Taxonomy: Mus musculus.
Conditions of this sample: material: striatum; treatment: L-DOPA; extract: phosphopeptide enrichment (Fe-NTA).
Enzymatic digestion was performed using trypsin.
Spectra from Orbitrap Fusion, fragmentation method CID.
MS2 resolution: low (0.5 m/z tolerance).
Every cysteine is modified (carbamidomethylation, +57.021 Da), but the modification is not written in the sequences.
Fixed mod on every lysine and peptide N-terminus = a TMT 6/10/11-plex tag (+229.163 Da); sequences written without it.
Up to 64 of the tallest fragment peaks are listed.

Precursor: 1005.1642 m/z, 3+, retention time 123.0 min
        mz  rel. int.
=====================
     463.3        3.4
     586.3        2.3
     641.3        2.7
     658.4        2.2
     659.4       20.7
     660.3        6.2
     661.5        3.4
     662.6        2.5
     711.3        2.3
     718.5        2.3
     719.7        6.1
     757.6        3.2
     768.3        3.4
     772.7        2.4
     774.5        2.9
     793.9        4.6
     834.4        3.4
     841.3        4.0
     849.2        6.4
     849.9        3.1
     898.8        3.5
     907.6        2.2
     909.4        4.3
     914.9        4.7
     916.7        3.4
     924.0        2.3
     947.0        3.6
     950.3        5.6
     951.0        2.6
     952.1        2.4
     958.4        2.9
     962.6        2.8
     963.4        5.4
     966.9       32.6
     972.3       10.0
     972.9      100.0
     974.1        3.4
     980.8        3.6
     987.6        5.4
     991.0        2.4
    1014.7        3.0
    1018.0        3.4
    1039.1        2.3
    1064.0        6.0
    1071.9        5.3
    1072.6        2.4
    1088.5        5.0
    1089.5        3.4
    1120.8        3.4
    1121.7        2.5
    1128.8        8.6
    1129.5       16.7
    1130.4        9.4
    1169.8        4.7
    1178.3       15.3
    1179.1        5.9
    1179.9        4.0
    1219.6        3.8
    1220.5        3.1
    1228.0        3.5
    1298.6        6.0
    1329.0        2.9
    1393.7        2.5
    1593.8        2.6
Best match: KAVS[Phospho]MHEVNMEMAENDPVSK (near certain, 99%)
Monoisotopic mass: 3012.4729 Da; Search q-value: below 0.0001; Precursor neutral mass: 3012.471 Da
Labelled peaks: 463.3 = y2, 658.4 = b2, 659.4 = y4, 660.3 = y4 isotope, 757.6 = b3, 774.5 = y5, 849.2 = b11-H3PO4 2+, 907.6 = b4-NH3, 950.3 = b13-H3PO4 2+, 963.4 = b12 2+, 972.9 = p-H3PO4 3+, 1014.7 = b14-H3PO4 2+, 1088.5 = y8, 1089.5 = y8 isotope, 1128.8 = y17 2+ or b16-H3PO4 2+, 1178.3 = b16 2+ or y18 2+, 1219.6 = y9, 1220.5 = y9 isotope, 1593.8 = y12